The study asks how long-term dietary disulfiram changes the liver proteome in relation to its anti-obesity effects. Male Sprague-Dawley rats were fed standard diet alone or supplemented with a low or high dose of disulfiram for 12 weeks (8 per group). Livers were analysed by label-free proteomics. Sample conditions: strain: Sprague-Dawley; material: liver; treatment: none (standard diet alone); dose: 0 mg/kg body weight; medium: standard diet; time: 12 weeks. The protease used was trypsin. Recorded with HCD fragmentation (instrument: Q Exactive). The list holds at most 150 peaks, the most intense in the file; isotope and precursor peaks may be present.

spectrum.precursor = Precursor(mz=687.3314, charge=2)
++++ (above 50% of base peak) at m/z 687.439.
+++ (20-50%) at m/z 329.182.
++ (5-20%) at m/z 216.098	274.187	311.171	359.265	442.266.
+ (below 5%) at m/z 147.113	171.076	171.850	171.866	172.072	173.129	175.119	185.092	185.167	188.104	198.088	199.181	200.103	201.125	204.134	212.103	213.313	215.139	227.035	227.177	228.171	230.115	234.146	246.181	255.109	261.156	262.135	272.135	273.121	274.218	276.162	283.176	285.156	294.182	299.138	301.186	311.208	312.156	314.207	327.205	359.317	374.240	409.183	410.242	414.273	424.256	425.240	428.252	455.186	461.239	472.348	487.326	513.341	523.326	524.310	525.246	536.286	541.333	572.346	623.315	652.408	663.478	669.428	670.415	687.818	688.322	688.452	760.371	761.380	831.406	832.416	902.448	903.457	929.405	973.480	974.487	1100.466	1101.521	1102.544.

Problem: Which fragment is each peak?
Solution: 175.119 [y1], 274.187 [y2], 536.286 [y4], 623.315 [y5], 760.371 [y6], 831.406 [y7], 902.448 [y8], 973.480 [y9], 172.072 [b2], 273.121 [b3], 1100.466 [b11], 255.109 [b3-18], 455.186 [b5-17], 525.246 [b6-18], 761.380 [y6 13C], 832.416 [y7 13C], 903.457 [y8 13C], 974.487 [y9 13C]

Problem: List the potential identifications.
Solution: GNTQAAAHSFDVR
Reliability: 0.99

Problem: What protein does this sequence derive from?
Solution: Protein odr-4 homolog (Odr4, A0A8I6AVP7), residues 242 to 254.

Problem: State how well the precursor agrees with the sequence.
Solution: Error in ppm: -0.1 (calculated m/z 687.3315).

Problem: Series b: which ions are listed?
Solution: b2, b3 and b11.

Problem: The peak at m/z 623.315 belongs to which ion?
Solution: m/z 623.315 is identified as y5, representing the last 5 residues (SFDVR), charge 1+.